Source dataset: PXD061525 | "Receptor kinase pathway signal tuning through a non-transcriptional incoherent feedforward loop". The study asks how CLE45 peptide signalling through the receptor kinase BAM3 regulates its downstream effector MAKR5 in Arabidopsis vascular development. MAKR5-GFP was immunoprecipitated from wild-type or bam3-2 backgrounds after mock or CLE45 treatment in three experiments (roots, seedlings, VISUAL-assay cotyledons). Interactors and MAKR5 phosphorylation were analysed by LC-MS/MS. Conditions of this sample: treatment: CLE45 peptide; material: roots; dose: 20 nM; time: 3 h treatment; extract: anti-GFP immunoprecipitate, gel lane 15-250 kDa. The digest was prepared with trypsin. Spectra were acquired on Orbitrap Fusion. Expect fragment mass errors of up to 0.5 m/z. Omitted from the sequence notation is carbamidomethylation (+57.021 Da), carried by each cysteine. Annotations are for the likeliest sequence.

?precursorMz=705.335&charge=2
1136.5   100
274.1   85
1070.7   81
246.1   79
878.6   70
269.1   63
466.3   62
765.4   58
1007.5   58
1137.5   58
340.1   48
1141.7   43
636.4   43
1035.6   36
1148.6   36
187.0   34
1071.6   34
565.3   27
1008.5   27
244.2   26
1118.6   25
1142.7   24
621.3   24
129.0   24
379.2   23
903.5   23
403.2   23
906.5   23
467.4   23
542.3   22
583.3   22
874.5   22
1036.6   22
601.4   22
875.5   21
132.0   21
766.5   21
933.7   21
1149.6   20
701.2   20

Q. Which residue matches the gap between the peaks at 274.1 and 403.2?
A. The separation is 129.1, consistent with glutamate (E) at residue mass 129.0.

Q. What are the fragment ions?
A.
379.2,y3 +TMK
466.3,y4 +S
565.3,y5 +V
636.4,y6 +A
765.4,y7 +E
878.6,y8 +L
1007.5,y9 +E
1136.5,y10 +E
274.1,b2 +SW
403.2,b3 +E
1118.6,y10-H2O
246.1,a2
467.4,y4 iso1
766.5,y7 iso1
1008.5,y9 iso1
1137.5,y10 iso1

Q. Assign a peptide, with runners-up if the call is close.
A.
* SWEELEAVSTMK (prob. 99%)